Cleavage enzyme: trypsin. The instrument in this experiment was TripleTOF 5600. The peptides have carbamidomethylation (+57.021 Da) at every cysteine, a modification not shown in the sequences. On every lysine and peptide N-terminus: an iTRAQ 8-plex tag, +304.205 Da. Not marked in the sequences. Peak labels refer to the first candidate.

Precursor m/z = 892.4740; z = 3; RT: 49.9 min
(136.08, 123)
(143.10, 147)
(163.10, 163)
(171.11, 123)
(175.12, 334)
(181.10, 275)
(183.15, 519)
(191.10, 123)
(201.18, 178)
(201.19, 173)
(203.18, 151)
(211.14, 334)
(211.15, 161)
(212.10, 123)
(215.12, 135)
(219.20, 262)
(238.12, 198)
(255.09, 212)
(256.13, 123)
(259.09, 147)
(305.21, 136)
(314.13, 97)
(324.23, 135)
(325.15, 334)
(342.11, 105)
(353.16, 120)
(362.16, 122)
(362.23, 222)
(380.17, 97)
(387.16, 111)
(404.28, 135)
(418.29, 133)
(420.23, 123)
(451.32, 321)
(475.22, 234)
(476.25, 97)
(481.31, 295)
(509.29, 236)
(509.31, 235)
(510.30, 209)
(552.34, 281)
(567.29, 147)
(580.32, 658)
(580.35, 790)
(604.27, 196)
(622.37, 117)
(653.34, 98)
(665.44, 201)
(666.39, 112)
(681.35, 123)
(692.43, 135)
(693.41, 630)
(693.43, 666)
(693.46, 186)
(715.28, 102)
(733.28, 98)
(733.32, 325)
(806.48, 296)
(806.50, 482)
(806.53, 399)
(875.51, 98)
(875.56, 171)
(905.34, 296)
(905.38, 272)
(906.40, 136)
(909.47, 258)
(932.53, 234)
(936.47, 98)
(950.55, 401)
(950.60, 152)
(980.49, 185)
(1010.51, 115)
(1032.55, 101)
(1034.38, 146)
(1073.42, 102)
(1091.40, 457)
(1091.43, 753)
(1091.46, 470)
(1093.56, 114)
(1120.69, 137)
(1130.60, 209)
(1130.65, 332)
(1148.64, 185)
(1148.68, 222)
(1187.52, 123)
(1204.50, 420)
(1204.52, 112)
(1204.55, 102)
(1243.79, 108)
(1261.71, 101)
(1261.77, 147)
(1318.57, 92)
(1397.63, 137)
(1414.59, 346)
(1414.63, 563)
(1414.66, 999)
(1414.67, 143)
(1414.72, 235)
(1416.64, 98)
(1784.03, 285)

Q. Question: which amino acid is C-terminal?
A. The residue is arginine (R).

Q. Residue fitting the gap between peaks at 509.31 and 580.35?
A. The match is alanine (A): gap 71.04, residue mass 71.04.

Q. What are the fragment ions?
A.
  175.12 y1
  475.22 y4
  604.27 y5
  733.32 y6
  1034.38 y9
  1091.43 y10
  1204.50 y11
  1414.63 y13
  362.23 b1
  509.31 b2
  580.35 b3
  693.43 b4
  806.50 b5
  950.55 b7
  1148.64 b9
  387.16 y3-NH3
  1073.42 y10-H2O
  1397.63 y13-NH3
  875.51 b6-H2O
  932.53 b7-H2O
  1130.65 b9-H2O
  481.31 a2
  552.34 a3
  256.13 int GPT
  324.23 int IPI
  305.21 cleaved tag

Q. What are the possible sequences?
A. GFAILSGPTIPIIGEGDEEANDR
P(correct): 99%